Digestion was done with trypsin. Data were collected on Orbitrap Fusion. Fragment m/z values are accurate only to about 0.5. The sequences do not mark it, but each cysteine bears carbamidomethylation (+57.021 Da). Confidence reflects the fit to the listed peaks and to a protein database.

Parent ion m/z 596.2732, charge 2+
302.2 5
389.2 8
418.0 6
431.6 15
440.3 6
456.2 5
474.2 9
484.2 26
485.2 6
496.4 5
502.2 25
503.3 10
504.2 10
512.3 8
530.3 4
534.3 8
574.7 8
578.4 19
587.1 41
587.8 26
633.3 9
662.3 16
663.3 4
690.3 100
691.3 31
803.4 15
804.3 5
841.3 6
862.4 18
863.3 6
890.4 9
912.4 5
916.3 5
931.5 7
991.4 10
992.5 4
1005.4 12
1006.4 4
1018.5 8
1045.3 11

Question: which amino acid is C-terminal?
Lysine (K)

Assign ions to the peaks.
302.2 b3 | 389.2 b4 | 474.2 a5 | 484.2 b5-H2O | 485.2 b5-H2O 13C | 502.2 b5 | 503.3 b5 13C | 504.2 y4 | 587.1 parent-H2O^2 | 633.3 y5 | 690.3 y6 | 691.3 y6 13C | 803.4 y7 | 804.3 y7 13C | 890.4 y8 | 916.3 b9 | 1005.4 y9 | 1006.4 y9 13C | 1045.3 b10

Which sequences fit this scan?
1. ADDSIGEEVEK (0.99)

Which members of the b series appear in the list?
b3, b4, b5, b9 and b10.